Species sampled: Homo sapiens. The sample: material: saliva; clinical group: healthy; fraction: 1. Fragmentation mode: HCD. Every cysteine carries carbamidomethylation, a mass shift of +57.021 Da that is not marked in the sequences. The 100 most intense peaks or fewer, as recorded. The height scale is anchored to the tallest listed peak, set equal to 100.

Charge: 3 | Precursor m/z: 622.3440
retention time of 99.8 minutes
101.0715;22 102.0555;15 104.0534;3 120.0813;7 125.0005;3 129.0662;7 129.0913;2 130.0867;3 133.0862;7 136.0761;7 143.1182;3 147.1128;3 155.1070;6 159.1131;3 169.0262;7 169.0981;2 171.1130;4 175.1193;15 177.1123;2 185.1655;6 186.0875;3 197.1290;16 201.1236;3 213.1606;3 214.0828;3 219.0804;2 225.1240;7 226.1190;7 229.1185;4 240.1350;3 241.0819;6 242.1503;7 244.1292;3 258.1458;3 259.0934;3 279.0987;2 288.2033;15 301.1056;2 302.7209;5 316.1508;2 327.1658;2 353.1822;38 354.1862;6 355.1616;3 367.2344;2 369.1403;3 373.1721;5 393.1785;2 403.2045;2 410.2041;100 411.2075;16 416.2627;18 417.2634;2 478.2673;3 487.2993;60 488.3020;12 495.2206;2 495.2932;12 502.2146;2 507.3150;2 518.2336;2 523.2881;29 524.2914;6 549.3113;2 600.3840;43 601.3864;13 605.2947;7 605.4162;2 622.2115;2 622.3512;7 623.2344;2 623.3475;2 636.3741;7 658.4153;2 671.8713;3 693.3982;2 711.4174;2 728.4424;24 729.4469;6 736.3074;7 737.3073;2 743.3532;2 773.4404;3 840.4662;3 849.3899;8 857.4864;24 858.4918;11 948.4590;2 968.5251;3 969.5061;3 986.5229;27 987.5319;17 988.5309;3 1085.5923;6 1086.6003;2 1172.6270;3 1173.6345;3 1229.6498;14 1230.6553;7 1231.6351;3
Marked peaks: b_4 = 410.20, y_4 = 487.30, y_5 = 600.38, b_3 = 353.18, b_5 = 523.29, y_8 = 986.52, y_6 = 728.44, y_7 = 857.49, imm Q = 101.07, y_3 = 416.26, y_8 13C = 987.53, a_2 = 197.13, b_4 13C = 411.21, y_1 = 175.12, y_2 = 288.20, imm E = 102.06, y_11 = 1229.65, y_5 13C = 601.39, y_4 13C = 488.30, a_5 = 495.29, y_7 13C = 858.49, y_11 13C = 1230.66, internal GSV-H2O = 226.12, b_6 = 636.37, internal IQ = 242.15, b_2 = 225.12, b_3 13C = 354.19, y_6 13C = 729.45, b_5 13C = 524.29, internal EE-H2O = 241.08, y_9 = 1085.59, internal GSVE = 373.17, internal VE = 229.12, internal GL = 171.11, y_10 = 1172.63, y_8 13C2 = 988.53, y_12²⁺ = 671.87, internal QG = 186.09, internal VE-CO = 201.12, internal IGS = 258.15, y_8-NH3 = 969.51, internal GL-CO = 143.12, internal IGS-H2O = 240.14, y_7-NH3 = 840.47, internal EE = 259.09, y_8-H2O = 968.53, y_10 13C = 1173.63, internal GSV = 244.13, y_6-NH3 = 711.42, b_7 = 693.40, y_3 13C = 417.26, b_4-NH3 = 393.18, internal SVE = 316.15, y_9 13C = 1086.60
Leading candidate: [Gln->pyro-Glu]-QIQGLIGSVEEQLAQLR
Probability correct: 0.99
Not ruled out: none close
Formula: C81H137N23O27 | Monoisotopic mass: 1864.0054 Da | Error: +2.5 ppm | Backbone bonds with an ion: 15 of 16 | Order taken from the database: Q1-I2